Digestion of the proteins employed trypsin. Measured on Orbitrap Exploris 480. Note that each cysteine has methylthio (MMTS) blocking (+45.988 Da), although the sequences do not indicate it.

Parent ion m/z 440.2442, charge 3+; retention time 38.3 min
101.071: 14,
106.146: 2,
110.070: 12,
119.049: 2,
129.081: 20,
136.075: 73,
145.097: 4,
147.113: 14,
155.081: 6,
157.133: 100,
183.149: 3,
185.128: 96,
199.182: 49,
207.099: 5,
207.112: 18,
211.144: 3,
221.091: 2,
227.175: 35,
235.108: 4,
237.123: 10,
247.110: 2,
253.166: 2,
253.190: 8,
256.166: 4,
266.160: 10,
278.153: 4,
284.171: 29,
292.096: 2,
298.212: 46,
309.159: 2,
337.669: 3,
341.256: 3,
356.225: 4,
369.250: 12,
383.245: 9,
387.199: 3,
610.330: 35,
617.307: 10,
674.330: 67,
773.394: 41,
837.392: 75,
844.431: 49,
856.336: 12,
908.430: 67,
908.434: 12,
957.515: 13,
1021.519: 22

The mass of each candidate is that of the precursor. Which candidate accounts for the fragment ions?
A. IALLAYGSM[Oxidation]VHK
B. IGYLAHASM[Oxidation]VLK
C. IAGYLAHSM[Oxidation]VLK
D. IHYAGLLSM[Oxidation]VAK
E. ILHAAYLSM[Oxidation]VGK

A, which is IALLAYGSM[Oxidation]VHK. How many b and y ions match? 12 for A, 1 for B, 2 for C, 1 for D and 2 for E.

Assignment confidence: 99%
Peak identities: y_1 at 147.11; y_2 at 284.17; y_3 at 383.25; y_5 at 617.31; y_5²⁺ at 309.16; y_6 at 674.33; y_6²⁺ at 337.67; y_7 at 837.39; y_8 at 908.43; y_9 at 1021.52; b_2 at 185.13; b_3 at 298.21; y_2-H2O at 266.16; y_6-CH4SO at 610.33; y_7-CH4SO at 773.39; y_8-CH4SO at 844.43; y_9-CH4SO at 957.52; a_2 at 157.13; int LL-CO at 199.18; int AY-CO at 207.11; int YG at 221.09; int LL at 227.18; int AY at 235.11; int M[Oxidation]V at 247.11; int GSM[Oxidation] at 292.10; int ALLA at 369.25; Imm-H at 110.07; Imm-Y at 136.08